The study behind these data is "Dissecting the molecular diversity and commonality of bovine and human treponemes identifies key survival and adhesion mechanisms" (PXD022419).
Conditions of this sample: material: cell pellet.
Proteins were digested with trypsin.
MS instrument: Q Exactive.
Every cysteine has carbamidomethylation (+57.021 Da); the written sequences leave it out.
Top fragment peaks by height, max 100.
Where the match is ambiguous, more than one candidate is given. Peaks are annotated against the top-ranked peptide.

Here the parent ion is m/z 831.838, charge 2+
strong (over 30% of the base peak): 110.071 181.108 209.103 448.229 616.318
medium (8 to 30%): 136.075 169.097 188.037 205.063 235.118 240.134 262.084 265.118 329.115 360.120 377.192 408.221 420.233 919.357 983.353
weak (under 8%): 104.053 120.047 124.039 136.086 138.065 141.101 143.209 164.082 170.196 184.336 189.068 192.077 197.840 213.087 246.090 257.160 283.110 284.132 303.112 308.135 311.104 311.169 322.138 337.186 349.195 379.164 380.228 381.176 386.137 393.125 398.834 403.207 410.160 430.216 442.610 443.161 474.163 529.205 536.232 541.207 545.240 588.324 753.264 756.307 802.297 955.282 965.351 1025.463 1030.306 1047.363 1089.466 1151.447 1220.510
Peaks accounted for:
| m/z | ion |
|---|---|
| 329.115 | y_2 |
| 386.137 | y_3 |
| 443.161 | y_4 |
| 1047.363 | y_10 |
| 209.103 | b_2 |
| 377.192 | b_4 |
| 448.229 | b_5 |
| 616.318 | b_7 |
| 1089.466 | b_12 |
| 545.240 | b_12++ |
| 1220.510 | b_13 |
| 265.118 | y_2-CH4SO |
| 311.104 | y_2-H2O |
| 322.138 | y_3-CH4SO |
| 983.353 | y_10-CH4SO |
| 1151.447 | y_12-CH4SO |
| 430.216 | b_5-H2O |
| 536.232 | b_12-H2O++ |
| 181.108 | a_2 |
| 349.195 | a_4 |
| 420.233 | a_5 |
| 588.324 | a_7 |
| 141.101 | int(AP-CO) |
| 169.097 | int(AP) |
| 189.068 | int(GM) |
| 205.063 | int(M(ox)G) |
| 213.087 | int(PD) |
| 240.134 | int(APA) |
| 246.090 | int(GGM) |
| 262.084 | int(M(ox)GG) |
| 303.112 | int(GGMG) |
| 311.169 | int(APAA) |
| 337.186 | int(PAAP) |
| 360.120 | int(PDM(ox)) |
| 381.176 | int(PAPD) |
| 393.125 | int(M(ox)GGM) |
| 408.221 | int(PAAPA) |
| 474.163 | int(PDM(ox)GG) |
| 104.053 | imm(M) |
| 110.071 | imm(H) |
| 136.075 | imm(Y) |
Best match: HAPAAPAPDM(ox)GGMGGM(ox)Y - 0.98
Elemental formula: C69H103N19O23S3 | Matched intensity: 81% | Bond coverage: 8 of 16 | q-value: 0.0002